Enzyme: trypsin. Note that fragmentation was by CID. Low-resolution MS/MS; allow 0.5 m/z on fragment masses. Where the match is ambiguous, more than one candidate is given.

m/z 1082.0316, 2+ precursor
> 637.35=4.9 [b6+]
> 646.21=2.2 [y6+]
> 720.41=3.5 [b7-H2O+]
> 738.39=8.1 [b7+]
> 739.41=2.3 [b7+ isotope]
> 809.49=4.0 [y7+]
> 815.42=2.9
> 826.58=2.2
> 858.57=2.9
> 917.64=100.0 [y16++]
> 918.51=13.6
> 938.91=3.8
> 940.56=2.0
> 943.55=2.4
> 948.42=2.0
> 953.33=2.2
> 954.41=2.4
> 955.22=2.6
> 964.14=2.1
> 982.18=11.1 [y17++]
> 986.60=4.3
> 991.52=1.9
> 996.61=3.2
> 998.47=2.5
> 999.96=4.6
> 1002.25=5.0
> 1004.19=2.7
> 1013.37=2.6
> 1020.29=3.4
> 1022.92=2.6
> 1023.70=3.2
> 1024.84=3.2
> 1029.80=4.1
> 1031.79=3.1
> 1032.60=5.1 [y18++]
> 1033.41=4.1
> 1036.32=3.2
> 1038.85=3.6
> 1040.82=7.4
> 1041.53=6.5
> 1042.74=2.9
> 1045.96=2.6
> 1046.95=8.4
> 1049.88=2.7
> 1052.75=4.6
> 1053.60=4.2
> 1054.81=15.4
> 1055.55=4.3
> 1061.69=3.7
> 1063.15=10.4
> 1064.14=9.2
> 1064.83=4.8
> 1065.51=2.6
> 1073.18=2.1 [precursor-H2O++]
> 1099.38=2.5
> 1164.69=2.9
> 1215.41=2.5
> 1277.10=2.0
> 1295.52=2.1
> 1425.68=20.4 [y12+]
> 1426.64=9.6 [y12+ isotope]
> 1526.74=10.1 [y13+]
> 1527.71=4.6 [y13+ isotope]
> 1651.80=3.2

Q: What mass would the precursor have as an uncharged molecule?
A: The neutral mass is 2162.049 Da, from (m/z − 1.00728) × 2.

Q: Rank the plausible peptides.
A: VTEPPITPIYNEYGEVEGR
Probability correct: 0.99
Competing matches: none in contention

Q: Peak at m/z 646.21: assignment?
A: The peak at m/z 646.21 belongs to y6+, i.e. the last 6 residues (GEVEGR), charge 1+.

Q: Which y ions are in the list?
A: y6, y7, y12, y13, y16, y17 and y18.

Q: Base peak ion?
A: The ion y16++ accounts for m/z 917.64: the last 16 residues (PPITPIYNEYGEVEGR), charge 2+.

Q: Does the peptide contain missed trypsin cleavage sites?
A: Missed sites: 0.